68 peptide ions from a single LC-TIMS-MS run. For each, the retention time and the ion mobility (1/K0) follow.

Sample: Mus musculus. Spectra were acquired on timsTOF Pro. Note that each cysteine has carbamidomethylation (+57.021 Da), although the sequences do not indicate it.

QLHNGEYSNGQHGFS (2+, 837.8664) RT 10.2 min; 1/K0 = 1.063
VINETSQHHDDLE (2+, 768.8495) RT 10.3 min; 1/K0 = 1.042
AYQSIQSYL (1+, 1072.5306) RT 23.4 min; 1/K0 = 1.164
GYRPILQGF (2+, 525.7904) RT 21.5 min; 1/K0 = 0.877
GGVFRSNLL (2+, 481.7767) RT 19.7 min; 1/K0 = 0.828
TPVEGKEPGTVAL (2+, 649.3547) RT 15.9 min; 1/K0 = 0.979
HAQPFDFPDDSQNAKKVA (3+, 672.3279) RT 15.1 min; 1/K0 = 0.914
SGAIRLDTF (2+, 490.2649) RT 19.8 min; 1/K0 = 0.822
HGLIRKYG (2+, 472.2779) RT 11.5 min; 1/K0 = 0.852
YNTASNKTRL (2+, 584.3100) RT 3.7 min; 1/K0 = 0.933
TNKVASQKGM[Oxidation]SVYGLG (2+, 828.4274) RT 11.9 min; 1/K0 = 1.114
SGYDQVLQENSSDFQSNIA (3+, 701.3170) RT 23.7 min; 1/K0 = 0.885
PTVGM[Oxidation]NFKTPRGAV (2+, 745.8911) RT 15.2 min; 1/K0 = 1.079
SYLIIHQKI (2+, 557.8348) RT 16.0 min; 1/K0 = 0.958
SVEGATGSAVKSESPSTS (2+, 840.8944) RT 11.6 min; 1/K0 = 1.086
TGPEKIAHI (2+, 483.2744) RT 11.2 min; 1/K0 = 0.863
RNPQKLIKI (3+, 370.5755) RT 10.7 min; 1/K0 = 0.710
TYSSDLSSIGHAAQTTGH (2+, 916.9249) RT 15.6 min; 1/K0 = 1.175
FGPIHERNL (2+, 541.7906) RT 13.5 min; 1/K0 = 0.892
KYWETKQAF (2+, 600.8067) RT 13.7 min; 1/K0 = 0.936
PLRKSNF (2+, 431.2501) RT 9.3 min; 1/K0 = 0.819
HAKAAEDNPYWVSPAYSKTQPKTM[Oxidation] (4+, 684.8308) RT 13.6 min; 1/K0 = 0.991
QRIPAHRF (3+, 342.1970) RT 9.7 min; 1/K0 = 0.705
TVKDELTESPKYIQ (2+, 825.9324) RT 16.1 min; 1/K0 = 1.119
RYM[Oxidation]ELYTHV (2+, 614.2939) RT 12.9 min; 1/K0 = 0.987
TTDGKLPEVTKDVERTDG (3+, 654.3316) RT 13.7 min; 1/K0 = 0.955
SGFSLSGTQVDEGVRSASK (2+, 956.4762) RT 16.4 min; 1/K0 = 1.230
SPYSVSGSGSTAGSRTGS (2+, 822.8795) RT 10.7 min; 1/K0 = 1.049
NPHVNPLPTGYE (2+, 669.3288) RT 16.8 min; 1/K0 = 0.974
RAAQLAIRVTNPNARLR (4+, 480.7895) RT 12.9 min; 1/K0 = 0.854
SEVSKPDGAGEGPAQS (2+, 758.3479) RT 10.2 min; 1/K0 = 0.999
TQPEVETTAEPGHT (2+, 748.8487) RT 12.0 min; 1/K0 = 1.025
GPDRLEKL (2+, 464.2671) RT 13.3 min; 1/K0 = 0.830
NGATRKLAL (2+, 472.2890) RT 9.9 min; 1/K0 = 0.875
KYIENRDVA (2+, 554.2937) RT 9.5 min; 1/K0 = 0.905
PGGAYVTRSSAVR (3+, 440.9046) RT 10.3 min; 1/K0 = 0.794
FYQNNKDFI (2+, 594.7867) RT 17.4 min; 1/K0 = 0.904
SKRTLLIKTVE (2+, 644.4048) RT 10.0 min; 1/K0 = 0.981
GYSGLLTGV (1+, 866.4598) RT 23.9 min; 1/K0 = 1.099
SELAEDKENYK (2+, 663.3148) RT 9.4 min; 1/K0 = 0.955
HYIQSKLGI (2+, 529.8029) RT 14.3 min; 1/K0 = 0.898
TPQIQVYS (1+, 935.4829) RT 15.7 min; 1/K0 = 1.157
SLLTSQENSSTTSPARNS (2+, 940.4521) RT 13.3 min; 1/K0 = 1.150
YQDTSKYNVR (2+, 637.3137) RT 10.3 min; 1/K0 = 0.981
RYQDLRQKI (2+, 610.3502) RT 10.4 min; 1/K0 = 0.953
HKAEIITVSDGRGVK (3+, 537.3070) RT 10.1 min; 1/K0 = 0.863
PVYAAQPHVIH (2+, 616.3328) RT 13.6 min; 1/K0 = 0.997
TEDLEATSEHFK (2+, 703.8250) RT 13.1 min; 1/K0 = 1.046
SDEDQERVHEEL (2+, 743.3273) RT 11.8 min; 1/K0 = 1.008
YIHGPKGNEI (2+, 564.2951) RT 13.5 min; 1/K0 = 0.910
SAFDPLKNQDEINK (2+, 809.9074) RT 16.1 min; 1/K0 = 1.072
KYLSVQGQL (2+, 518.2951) RT 16.3 min; 1/K0 = 0.875
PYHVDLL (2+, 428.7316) RT 20.6 min; 1/K0 = 0.810
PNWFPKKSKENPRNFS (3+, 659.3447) RT 13.0 min; 1/K0 = 0.932
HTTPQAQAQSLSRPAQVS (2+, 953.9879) RT 12.2 min; 1/K0 = 1.186
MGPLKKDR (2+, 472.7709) RT 9.5 min; 1/K0 = 0.866
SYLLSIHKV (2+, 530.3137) RT 16.8 min; 1/K0 = 0.918
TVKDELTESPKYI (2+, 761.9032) RT 17.2 min; 1/K0 = 1.068
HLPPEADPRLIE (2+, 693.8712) RT 17.4 min; 1/K0 = 0.998
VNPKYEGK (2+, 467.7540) RT 8.9 min; 1/K0 = 0.835
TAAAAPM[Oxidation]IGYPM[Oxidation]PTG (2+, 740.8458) RT 19.7 min; 1/K0 = 1.001
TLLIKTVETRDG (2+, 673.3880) RT 14.8 min; 1/K0 = 1.007
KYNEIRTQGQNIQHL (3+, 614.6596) RT 12.1 min; 1/K0 = 0.871
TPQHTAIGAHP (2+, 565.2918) RT 8.7 min; 1/K0 = 0.916
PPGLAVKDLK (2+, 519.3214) RT 16.7 min; 1/K0 = 0.900
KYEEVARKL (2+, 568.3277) RT 9.8 min; 1/K0 = 0.929
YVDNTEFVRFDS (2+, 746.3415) RT 20.9 min; 1/K0 = 1.030
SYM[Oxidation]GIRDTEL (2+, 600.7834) RT 15.7 min; 1/K0 = 0.920